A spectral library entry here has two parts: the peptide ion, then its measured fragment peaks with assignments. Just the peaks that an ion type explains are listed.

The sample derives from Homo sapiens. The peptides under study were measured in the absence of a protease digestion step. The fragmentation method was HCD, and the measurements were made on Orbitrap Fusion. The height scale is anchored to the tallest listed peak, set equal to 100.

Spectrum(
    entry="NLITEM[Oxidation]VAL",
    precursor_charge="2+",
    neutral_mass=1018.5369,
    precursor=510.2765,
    msms=[(84.044, 2, "imm E-H2O"), (86.096, 100, "imm L/I"), (87.055, 2, "a(1)"), (132.102, 40, "y(1)"), (171.113, 2, "int(VA)"), (200.139, 24, "a(2)"), (203.139, 15, "y(2)"), (213.087, 1, "int(TE-H2O)"), (215.139, 1, "int(IT)"), (219.116, 2, "int(M[Oxidation]V-CO)"), (228.134, 15, "b(2)"), (231.098, 2, "int(TE)"), (247.111, 2, "int(M[Oxidation]V)"), (259.075, 2, "int(EM[Oxidation]-H2O)"), (277.085, 3, "int(EM[Oxidation])"), (302.208, 1, "y(3)"), (318.149, 1, "int(M[Oxidation]VA)"), (341.219, 8, "b(3)"), (360.124, 1, "int(TEM[Oxidation]-H2O)"), (378.133, 7, "int(TEM[Oxidation])"), (442.266, 2, "b(4)"), (477.202, 2, "int(TEM[Oxidation]V)"), (491.218, 3, "int(ITEM[Oxidation])"), (553.299, 3, "b(5)-H2O"), (571.309, 3, "b(5)"), (661.320, 3, "y(6)-H2O"), (679.333, 3, "y(6)"), (700.333, 2, "b(6)-H2O"), (701.320, 2, "b(6)-NH3"), (718.344, 11, "b(6)"), (799.400, 2, "b(7)-H2O"), (800.388, 2, "b(7)-NH3"), (817.412, 19, "b(7)"), (871.425, 4, "b(8)-NH3"), (888.447, 10, "b(8)")]
)
Confidence in the match: 0.99

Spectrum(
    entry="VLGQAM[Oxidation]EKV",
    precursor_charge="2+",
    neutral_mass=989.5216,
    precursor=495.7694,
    msms=[(84.044, 2, "imm E-H2O"), (84.081, 8, "imm K-NH3"), (86.096, 58, "imm L/I"), (101.071, 3, "imm Q"), (118.086, 3, "y(1)"), (171.113, 2, "int(LG)"), (185.165, 71, "a(2)"), (186.087, 9, "int(GQ)"), (213.160, 30, "b(2)"), (219.080, 3, "int(AM[Oxidation])"), (240.135, 9, "int(EK-H2O)"), (246.181, 10, "y(2)"), (249.091, 1, "int(M[Oxidation]E-CO)"), (257.125, 8, "int(GQA)"), (258.146, 3, "int(EK)"), (259.075, 1, "int(M[Oxidation]E-H2O)"), (270.181, 2, "b(3)"), (277.086, 3, "int(M[Oxidation]E)"), (299.172, 2, "int(LGQ)"), (330.113, 2, "int(AM[Oxidation]E-H2O)"), (348.123, 3, "int(AM[Oxidation]E)"), (357.214, 2, "y(3)-H2O"), (375.224, 3, "y(3)"), (389.692, 3, "y(7)++"), (398.241, 2, "b(4)"), (404.159, 3, "int(GQAM[Oxidation])"), (405.181, 2, "int(M[Oxidation]EK)"), (437.229, 7, "b(8)++"), (446.234, 10, "y(8)++"), (458.262, 2, "y(4)-CH4SO"), (476.217, 2, "int(AM[Oxidation]EK)"), (486.762, 5, "precursor-H2O++"), (522.261, 5, "y(4)"), (529.299, 4, "y(5)-CH4SO"), (593.297, 12, "y(5)"), (704.331, 2, "y(6)-NH3"), (714.378, 26, "y(7)-CH4SO"), (721.354, 4, "y(6)"), (745.351, 2, "b(7)"), (760.365, 3, "y(7)-H2O"), (761.353, 3, "y(7)-NH3"), (778.376, 100, "y(7)"), (827.461, 5, "y(8)-CH4SO"), (891.460, 17, "y(8)")]
)
Confidence in the match: 0.99